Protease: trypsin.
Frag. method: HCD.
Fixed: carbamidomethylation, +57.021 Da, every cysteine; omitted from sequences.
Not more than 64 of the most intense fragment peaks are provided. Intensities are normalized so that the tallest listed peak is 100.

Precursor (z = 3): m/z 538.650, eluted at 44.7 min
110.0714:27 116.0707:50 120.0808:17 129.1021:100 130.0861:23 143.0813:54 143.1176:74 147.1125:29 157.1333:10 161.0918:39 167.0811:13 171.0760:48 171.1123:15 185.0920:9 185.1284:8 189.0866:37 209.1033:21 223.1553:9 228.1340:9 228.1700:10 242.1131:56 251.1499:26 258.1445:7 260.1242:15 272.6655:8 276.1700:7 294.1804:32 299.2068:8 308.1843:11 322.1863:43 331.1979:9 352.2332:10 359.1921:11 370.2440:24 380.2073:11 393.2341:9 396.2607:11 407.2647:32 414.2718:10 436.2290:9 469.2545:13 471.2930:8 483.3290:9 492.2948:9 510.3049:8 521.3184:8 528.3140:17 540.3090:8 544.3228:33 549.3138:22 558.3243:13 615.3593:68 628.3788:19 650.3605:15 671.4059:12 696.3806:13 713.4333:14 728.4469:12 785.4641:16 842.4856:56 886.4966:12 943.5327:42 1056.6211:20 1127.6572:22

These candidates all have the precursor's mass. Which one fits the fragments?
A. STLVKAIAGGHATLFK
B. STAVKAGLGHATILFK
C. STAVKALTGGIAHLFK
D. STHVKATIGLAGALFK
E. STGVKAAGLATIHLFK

C, STAVKALTGGIAHLFK.

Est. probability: 99%
Peak labels:
immonium H 110.0714
immonium F 120.0808
y1-H2O 129.1021
y1-NH3 130.0861
int. AV-CO 143.1176
y1 147.1125
int. AL-CO 157.1333
a2 161.0918
b2-H2O 171.0760
int. AV 171.1123
int. AL 185.1284
b2 189.0866
int. AH 209.1033
int. HL-CO 223.1553
int. GGI 228.1340
int. VK 228.1700
b3-H2O 242.1131
int. HL 251.1499
b3 260.1242
y4++ 272.6655
y2-H2O 276.1700
y2 294.1804
int. AVK 299.2068
y5++ 308.1843
int. IAH 322.1863
a4 331.1979
b4 359.1921
int. AVKA 370.2440
y7++ 393.2341
y3 407.2647
int. KALT 414.2718
int. AHLF 469.2545
b6-H2O 540.3090
y4 544.3228
b6 558.3243
y5 615.3593
y12++ 628.3788
b7 671.4059
y14++ 713.4333
y6 728.4469
y7 785.4641
y8 842.4856
b10 886.4966
y9 943.5327
y10 1056.6211
y11 1127.6572